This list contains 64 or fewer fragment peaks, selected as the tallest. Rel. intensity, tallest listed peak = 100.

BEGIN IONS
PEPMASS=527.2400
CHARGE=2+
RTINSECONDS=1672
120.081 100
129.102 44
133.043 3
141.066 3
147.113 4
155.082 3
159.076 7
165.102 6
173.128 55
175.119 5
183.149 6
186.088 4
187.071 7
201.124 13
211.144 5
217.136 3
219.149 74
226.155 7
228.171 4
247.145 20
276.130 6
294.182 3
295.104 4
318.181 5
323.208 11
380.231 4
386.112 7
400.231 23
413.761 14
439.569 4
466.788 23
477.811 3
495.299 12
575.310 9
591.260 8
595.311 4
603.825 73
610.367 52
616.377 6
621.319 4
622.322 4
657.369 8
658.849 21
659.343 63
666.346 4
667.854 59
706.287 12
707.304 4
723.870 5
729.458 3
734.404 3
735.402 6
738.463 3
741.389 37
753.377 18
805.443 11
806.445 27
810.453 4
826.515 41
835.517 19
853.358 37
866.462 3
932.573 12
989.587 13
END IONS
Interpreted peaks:
m/z 147.113: y1 +K
m/z 591.260: y5
m/z 706.287: y6 +D
m/z 853.358: y7 +F
m/z 201.124: b2 +SI
m/z 129.102: y1-H2O
m/z 173.128: a2
m/z 120.081: Imm-F
Ranking:
1. SIFDADEEK [95%]
Modified residues: none; Formula: C45H68N10O19; Monoisotopic mass: 1052.4662 Da; Precursor error: -0.7 ppm; Cleavages seen: 4 of 8; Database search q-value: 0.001

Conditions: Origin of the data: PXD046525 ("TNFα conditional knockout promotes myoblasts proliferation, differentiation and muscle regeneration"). The origin of the sample is Mus musculus. Recorded for this sample: material: primary myoblasts; genotype: floxed control (Tnf flox); time: 2 days differentiation; extract: cytoplasmic protein fraction. Proteins were digested with trypsin. Peptides were fragmented with HCD and the spectra were recorded on Orbitrap Exploris 480.